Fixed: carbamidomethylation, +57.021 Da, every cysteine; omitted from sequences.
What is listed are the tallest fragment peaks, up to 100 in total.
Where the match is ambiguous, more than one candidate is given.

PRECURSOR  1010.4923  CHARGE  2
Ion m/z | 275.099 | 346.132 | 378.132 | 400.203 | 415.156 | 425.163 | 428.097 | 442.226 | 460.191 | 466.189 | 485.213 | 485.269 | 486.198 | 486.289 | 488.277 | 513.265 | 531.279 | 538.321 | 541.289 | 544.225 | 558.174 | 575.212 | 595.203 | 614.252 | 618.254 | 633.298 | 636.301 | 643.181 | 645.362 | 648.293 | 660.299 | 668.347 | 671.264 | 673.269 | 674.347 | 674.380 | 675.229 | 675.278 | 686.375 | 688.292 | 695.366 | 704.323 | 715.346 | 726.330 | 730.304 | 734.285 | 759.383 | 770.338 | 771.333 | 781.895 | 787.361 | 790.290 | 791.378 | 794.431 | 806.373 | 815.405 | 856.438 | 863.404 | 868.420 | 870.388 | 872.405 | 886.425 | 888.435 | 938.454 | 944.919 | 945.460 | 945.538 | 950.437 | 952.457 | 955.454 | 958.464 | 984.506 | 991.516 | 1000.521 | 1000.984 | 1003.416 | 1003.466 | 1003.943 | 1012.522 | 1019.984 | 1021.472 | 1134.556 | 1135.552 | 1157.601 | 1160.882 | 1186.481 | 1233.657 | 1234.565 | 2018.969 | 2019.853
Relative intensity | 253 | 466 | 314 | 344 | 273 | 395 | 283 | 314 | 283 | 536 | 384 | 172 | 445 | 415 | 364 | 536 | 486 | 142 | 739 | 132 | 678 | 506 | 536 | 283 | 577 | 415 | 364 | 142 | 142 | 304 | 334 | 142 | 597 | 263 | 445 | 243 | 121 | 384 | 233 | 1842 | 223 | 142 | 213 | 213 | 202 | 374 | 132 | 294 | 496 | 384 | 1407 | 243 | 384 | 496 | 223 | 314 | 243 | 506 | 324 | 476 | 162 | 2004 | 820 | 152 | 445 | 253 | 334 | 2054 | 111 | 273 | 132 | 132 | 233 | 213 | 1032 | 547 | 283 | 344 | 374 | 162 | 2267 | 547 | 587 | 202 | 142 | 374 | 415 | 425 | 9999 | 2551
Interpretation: CIAN(deam)DIVVIASGCSAQAAAK [0.95]
Modified residues: deamidation on N4 | Calculated mass: 2018.9765 Da | Bond coverage: 10 of 19 | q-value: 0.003 | Precursor neutral mass: 2018.970 Da
Peak assignments: b4+ = 460.19; y5+ = 488.28; b5+ = 575.21; a6+ = 660.30; b6-NH3+ = 671.26; b6+ = 688.29; b7-NH3+ = 770.34; b7+ = 787.36; y8+ = 806.37; y9+ = 863.40; b8-H2O+ = 868.42; b8+ = 886.43; y10+ = 950.44; y11-H2O+ = 1003.47; y11+ = 1021.47; y12+ = 1134.56; y12+ M+1 = 1135.55; b11+ = 1157.60

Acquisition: Peptides were produced with trypsin as the protease.